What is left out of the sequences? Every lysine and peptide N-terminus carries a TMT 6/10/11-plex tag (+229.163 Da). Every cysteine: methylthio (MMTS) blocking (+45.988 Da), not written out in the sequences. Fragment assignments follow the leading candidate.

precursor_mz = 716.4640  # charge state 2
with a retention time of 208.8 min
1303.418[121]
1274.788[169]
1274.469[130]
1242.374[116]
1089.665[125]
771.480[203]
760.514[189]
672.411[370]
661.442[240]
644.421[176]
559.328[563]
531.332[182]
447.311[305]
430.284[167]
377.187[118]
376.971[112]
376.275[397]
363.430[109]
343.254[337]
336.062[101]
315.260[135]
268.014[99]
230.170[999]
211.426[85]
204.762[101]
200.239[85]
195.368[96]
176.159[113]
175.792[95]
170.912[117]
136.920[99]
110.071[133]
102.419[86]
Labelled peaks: 230.170 tag ion; 559.328 b3+; 376.275 y1+; 672.411 b4+; 343.254 b1+; 447.311 y2+; 661.442 y4+; 771.480 b5+; 760.514 y5+; 531.332 a3+; 644.421 y4-NH3+; 430.284 b2+; 315.260 a1+; 1089.665 y8+
Proposed peptides:
- LSEIVTLAK [0.99]
Modified residues: only the fixed ones | Formula: C60[13C]8H120N12[15N]2O18 | Monoisotopic mass: 1430.9114 Da | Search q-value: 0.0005 | Protein: Succinate--CoA ligase [ADP-forming] subunit beta, mitochondrial (SUCLA2, G1U276) | Position in protein: 521-529 | Measured neutral mass: 1430.913 Da | Order not shown by the fragments: T6-L7

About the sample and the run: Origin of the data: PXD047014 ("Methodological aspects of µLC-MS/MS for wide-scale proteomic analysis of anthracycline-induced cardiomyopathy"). Organism(s): Oryctolagus cuniculus. The sample: strain: New Zealand White; material: left ventricular myocardium; tmt channels: daunorubicin-treated and saline control, 3 animals each. The digesting enzyme was trypsin. Run on Q Exactive, fragmented with HCD.